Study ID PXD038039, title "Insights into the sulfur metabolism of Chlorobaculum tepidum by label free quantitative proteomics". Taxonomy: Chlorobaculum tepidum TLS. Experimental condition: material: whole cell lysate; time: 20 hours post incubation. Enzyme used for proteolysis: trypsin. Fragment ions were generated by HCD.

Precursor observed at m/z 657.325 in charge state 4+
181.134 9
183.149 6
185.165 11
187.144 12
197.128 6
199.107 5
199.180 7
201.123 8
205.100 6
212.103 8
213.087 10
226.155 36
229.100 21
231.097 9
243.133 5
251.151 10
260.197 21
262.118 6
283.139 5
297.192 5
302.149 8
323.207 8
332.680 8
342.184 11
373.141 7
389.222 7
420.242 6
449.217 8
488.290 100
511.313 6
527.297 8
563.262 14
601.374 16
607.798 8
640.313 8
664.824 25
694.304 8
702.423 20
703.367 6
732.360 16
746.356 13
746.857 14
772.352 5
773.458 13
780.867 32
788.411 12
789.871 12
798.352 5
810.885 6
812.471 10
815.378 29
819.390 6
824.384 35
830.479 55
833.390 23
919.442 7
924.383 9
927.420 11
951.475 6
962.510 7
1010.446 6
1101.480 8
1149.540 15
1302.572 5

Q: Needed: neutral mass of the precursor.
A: 2625.271 Da = 4 × (m/z − 1.00728).

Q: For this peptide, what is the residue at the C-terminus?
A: Lysine, i.e. K.

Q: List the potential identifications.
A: KVTMQNLFHDGGYSSMGATIPMIK
Match confidence: very strong, 99%
Runners-up: none

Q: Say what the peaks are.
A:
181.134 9 none
183.149 6 none
185.165 11 none
187.144 12 none
197.128 6 none
199.107 5 none
199.180 7 none
201.123 8 int. VT
205.100 6 none
212.103 8 none
213.087 10 none
226.155 36 none
229.100 21 int. PM
231.097 9 none
243.133 5 none
251.151 10 none
260.197 21 y2
262.118 6 none
283.139 5 none
297.192 5 none
302.149 8 none
323.207 8 none
332.680 8 none
342.184 11 int. IPM
373.141 7 none
389.222 7 none
420.242 6 none
449.217 8 none
488.290 100 y4
511.313 6 none
527.297 8 none
563.262 14 none
601.374 16 y5
607.798 8 b10^2+
640.313 8 none
664.824 25 b12^2+
694.304 8 none
702.423 20 y6
703.367 6 none
732.360 16 none
746.356 13 b13^2+
746.857 14 b13^2+ isotope
772.352 5 none
773.458 13 y7
780.867 32 b14-H2O^2+
788.411 12 none
789.871 12 b14^2+
798.352 5 none
810.885 6 none
812.471 10 y8-H2O
815.378 29 none
819.390 6 none
824.384 35 b15-H2O^2+
830.479 55 y8
833.390 23 b15^2+
919.442 7 none
924.383 9 none
927.420 11 b17^2+
951.475 6 none
962.510 7 b8
1010.446 6 none
1101.480 8 none
1149.540 15 y21^2+
1302.572 5 none

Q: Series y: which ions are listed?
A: y2, y4, y5, y6, y7, y8 and y21.